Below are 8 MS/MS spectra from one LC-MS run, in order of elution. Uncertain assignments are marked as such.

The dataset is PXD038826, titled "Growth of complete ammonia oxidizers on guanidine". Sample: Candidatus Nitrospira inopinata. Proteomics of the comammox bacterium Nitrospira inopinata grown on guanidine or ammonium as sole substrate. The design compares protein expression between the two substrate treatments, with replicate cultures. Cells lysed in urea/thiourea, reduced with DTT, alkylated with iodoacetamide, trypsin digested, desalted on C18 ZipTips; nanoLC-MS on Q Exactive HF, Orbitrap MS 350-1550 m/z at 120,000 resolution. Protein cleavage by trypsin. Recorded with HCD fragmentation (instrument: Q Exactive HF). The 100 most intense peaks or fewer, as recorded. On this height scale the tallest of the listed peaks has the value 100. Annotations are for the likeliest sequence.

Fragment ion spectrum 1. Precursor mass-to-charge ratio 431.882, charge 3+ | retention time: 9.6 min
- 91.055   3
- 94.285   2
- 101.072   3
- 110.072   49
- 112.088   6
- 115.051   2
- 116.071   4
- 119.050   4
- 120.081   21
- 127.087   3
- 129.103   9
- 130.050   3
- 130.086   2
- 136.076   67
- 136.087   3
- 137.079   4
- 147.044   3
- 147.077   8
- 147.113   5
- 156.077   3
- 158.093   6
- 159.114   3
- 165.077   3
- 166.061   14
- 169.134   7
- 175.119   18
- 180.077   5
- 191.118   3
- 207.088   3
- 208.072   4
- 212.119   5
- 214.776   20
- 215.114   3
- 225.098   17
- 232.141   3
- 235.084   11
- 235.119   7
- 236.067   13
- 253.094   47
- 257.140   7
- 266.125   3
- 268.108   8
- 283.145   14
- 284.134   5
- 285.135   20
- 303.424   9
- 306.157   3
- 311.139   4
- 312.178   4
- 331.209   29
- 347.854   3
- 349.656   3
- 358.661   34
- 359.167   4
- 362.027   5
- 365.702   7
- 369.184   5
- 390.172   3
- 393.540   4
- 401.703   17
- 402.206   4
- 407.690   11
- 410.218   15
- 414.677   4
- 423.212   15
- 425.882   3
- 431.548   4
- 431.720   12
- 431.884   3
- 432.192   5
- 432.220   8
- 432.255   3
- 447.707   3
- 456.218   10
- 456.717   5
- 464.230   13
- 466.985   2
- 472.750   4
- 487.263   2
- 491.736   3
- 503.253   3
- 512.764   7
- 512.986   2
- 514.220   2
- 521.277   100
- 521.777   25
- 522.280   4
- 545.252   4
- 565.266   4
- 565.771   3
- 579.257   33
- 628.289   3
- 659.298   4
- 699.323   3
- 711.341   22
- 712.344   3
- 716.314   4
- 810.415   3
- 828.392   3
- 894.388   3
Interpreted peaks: y1 (175.119); y2 (232.141); y3 (331.209); y5 (503.253); y7^2 (365.702); y8^2 (423.212); y9^2 (472.750); y10^2 (521.277); y10^3 (347.854); y11^3 (393.540); b2 (253.094); y1-NH3 (158.093); y2-NH3 (215.114); y8-NH3 (828.392); y10-NH3^2 (512.764); b2-H2O (235.084); a2 (225.098); prec-H2O^3 (425.882); prec^3 (431.884); imm. H (110.072); imm. R-NH3 (112.088); y10^2 iso1 (521.777); y10^2 iso2 (522.280)
Leading candidate: DHPVDRAGDVGR
Conf.: 0.98

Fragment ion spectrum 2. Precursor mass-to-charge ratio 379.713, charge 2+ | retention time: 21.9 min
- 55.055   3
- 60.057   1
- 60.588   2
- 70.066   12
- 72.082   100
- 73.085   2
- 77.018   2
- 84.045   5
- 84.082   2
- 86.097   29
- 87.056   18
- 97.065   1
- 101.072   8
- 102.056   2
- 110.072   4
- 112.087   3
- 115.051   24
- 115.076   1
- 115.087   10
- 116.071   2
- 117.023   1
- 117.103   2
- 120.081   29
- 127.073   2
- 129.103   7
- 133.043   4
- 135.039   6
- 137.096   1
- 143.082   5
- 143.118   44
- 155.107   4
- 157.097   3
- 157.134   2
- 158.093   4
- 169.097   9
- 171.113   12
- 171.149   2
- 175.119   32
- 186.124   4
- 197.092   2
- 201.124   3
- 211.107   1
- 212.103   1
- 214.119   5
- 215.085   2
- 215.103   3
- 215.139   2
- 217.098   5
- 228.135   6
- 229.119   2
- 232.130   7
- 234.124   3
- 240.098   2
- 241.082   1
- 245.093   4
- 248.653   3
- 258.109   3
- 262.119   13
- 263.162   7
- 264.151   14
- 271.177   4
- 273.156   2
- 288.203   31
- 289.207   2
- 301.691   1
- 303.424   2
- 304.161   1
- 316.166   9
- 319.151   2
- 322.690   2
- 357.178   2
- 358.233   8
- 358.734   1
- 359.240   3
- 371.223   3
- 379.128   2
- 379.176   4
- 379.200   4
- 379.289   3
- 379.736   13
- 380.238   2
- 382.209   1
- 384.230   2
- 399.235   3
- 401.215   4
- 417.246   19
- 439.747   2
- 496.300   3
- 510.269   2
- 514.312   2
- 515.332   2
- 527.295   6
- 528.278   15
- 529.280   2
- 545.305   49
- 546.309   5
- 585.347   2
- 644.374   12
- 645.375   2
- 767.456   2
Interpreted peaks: no assignments
Leading candidate: no reliable match

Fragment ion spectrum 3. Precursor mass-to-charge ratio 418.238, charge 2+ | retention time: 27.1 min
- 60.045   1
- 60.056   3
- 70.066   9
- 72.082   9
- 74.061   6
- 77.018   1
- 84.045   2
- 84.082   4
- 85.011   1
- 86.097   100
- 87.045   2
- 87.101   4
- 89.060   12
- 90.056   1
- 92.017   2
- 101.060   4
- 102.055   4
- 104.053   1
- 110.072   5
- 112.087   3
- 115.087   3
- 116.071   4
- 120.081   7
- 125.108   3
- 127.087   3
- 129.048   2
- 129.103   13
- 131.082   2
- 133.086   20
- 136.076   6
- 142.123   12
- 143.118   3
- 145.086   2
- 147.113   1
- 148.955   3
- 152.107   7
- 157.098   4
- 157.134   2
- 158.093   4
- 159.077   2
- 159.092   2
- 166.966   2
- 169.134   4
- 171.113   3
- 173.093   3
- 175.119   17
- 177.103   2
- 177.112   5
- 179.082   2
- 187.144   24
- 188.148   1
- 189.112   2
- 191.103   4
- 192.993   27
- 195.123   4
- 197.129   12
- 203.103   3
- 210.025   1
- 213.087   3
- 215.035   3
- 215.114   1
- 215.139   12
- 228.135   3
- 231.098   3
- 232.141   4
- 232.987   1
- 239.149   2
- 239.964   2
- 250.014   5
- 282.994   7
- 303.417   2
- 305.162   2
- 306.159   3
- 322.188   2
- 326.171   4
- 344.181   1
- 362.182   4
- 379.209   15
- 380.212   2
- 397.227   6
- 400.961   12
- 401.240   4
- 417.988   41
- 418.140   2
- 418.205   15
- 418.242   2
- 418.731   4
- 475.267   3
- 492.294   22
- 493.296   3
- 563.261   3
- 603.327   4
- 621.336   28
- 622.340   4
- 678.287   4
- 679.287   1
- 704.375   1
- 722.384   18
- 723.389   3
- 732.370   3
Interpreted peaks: y1 (175.119); y2 (322.188); y3 (379.209); y4 (492.294); y5 (621.336); y6 (722.384); b2 (215.139); b3 (344.181); y1-NH3 (158.093); y2-NH3 (305.162); y3-NH3 (362.182); y4-NH3 (475.267); y5-H2O (603.327); y6-H2O (704.375); b2-H2O (197.129); b3-H2O (326.171); a2 (187.144); int. LG-CO (143.118); int. LG (171.113); int. TE-CO (203.103); int. TE-H2O (213.087); int. TE (231.098); imm. T (74.061); imm. E-H2O (84.045); imm. L/I (86.097); imm. E (102.055); imm. R-NH3 (112.087); imm. F (120.081); imm. L/I iso1 (87.101); a2 iso1 (188.148); y3 iso1 (380.212); y4 iso1 (493.296); y5 iso1 (622.340); y6 iso1 (723.389)
Leading candidate: LTELGFR
Conf.: 0.95

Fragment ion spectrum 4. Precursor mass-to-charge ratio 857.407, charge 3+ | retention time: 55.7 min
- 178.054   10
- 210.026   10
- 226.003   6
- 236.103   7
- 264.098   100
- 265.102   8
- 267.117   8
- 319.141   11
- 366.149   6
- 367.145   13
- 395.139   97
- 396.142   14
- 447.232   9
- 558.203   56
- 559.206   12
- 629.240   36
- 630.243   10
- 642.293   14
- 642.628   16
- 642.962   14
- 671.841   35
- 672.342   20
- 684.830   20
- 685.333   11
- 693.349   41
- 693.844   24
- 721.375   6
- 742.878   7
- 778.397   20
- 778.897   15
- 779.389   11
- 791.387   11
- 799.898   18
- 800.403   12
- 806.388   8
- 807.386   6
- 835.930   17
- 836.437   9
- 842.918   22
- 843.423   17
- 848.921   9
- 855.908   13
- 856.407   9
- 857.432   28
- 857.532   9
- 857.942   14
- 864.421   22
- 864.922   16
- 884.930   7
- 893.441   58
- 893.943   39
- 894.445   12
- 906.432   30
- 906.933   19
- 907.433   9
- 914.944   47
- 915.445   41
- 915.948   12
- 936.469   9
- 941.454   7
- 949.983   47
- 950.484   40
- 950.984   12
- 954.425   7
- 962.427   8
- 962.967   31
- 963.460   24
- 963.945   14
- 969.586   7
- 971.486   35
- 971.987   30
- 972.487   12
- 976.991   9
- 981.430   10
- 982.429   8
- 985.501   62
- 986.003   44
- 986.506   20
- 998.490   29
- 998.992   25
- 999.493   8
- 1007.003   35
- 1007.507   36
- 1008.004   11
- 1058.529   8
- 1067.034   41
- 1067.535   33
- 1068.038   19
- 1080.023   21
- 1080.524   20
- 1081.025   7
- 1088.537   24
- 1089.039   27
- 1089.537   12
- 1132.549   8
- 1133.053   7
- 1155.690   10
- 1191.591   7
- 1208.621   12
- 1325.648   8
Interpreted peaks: no assignments
Leading candidate: no reliable match

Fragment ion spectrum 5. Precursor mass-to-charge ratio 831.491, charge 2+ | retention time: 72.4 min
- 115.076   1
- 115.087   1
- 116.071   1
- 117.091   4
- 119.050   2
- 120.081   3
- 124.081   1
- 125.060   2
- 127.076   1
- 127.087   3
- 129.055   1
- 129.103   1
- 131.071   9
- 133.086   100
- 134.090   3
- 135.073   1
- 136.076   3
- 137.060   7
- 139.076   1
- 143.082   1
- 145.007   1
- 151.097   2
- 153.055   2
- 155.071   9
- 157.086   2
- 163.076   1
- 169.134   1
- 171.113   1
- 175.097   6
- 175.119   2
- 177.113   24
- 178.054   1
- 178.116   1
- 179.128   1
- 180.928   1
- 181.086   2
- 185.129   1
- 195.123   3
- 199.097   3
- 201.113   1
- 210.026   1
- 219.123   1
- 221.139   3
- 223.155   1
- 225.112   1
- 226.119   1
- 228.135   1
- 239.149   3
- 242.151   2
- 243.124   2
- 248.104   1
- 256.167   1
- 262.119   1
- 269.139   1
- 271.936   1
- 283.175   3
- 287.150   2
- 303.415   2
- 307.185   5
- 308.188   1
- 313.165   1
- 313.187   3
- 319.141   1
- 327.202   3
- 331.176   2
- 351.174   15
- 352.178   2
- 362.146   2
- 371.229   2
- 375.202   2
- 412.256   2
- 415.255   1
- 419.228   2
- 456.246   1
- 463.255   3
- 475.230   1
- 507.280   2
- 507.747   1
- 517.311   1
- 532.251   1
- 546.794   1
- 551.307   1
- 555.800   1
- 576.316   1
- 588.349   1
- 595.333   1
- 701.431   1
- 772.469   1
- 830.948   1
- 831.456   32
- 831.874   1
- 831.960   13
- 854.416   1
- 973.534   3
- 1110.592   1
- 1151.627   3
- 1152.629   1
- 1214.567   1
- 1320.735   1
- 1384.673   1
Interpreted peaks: no assignments
Leading candidate: no peptide assigned

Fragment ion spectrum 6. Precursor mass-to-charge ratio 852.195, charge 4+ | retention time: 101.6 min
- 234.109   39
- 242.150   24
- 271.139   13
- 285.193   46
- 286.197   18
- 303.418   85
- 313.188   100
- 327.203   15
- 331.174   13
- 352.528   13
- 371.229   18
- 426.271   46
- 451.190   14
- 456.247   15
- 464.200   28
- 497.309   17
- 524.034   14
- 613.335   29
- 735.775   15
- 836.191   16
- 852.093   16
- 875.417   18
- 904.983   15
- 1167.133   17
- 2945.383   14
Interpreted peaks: no assignments
Leading candidate: no peptide assigned

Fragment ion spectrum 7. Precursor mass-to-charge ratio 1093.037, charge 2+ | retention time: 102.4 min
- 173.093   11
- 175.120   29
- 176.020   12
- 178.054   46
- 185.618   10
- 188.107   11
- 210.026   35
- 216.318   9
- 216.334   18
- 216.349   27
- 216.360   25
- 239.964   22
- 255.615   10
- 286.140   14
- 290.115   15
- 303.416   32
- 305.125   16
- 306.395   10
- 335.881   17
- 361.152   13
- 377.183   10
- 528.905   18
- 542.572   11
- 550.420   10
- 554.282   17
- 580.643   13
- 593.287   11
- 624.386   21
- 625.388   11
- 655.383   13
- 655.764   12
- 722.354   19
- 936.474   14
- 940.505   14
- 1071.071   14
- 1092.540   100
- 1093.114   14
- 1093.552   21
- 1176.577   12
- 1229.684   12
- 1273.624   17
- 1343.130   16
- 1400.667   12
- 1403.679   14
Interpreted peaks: no assignments
Leading candidate: unidentified

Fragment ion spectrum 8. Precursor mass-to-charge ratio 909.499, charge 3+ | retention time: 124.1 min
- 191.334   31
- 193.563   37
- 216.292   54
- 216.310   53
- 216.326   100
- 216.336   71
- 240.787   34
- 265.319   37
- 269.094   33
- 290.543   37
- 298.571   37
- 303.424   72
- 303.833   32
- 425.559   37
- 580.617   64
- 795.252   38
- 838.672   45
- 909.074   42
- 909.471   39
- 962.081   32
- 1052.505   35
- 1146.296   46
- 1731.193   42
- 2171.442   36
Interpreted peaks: no assignments
Leading candidate: unassigned